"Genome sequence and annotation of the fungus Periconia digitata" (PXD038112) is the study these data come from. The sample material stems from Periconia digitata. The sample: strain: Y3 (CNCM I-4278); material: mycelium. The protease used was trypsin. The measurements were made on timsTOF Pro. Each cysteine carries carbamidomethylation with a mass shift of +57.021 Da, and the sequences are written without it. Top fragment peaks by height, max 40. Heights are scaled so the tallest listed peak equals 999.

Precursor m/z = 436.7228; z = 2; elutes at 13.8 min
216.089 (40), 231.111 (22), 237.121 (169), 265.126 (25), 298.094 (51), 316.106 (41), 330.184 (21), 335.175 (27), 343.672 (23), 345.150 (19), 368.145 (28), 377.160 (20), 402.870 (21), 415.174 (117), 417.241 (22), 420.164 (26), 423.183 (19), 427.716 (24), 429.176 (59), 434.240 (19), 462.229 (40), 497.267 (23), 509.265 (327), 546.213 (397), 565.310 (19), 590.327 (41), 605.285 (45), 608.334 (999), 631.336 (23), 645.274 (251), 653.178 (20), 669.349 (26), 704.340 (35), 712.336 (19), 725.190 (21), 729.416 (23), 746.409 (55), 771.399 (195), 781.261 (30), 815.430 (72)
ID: TYVTGGFK (85%); or something else (15%)
Modified residues: none; Molecular formula: C41H61N9O12; Calculated mass: 871.4440 Da; Explained intensity: 51%; Cleavages seen: 3 of 7; Source protein: NADH:flavin oxidoreductase/NADH oxidase N-terminal domain-containing protein (PDIGIT_LOCUS1247, A0A9W4XPU7); Precursor neutral mass: 871.431 Da; Residues the ladder does not order: T4-K8
Identified fragments:
y(6): 608.334
y(5): 509.265
y(7): 771.399
a(2): 237.121
y(6)-18: 590.327
parent-18(2+): 427.716